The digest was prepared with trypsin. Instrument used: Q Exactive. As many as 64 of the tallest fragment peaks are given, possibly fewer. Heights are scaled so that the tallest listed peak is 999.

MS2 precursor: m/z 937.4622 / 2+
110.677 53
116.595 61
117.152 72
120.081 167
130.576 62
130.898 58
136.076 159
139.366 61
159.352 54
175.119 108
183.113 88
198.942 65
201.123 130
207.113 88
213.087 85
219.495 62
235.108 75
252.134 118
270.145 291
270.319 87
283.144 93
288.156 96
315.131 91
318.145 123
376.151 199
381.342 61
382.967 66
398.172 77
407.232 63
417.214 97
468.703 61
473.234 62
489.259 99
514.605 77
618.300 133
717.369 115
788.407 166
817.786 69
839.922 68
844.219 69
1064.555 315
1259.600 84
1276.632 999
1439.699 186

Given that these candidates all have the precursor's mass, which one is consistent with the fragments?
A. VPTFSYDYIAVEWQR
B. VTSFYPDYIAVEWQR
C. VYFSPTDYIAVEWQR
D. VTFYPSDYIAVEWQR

Selected: B, VTSFYPDYIAVEWQR. The counts of b and y ions that match are 6 for A, 10 for B, 6 for C and 7 for D.

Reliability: 0.99
Peak annotations:
  120.08 immonium F
  136.08 immonium Y
  175.12 y1
  183.11 b2-18
  201.12 b2
  207.11 SF-28 internal
  213.09 PD internal
  235.11 SF internal
  270.15 b3-18
  288.16 b3
  376.15 YPD internal
  398.17 SFY internal
  417.21 b4-18
  489.26 y3
  618.30 y4
  717.37 y5
  788.41 y6
  1064.56 y8
  1259.60 y10-17
  1276.63 y10
  1439.70 y11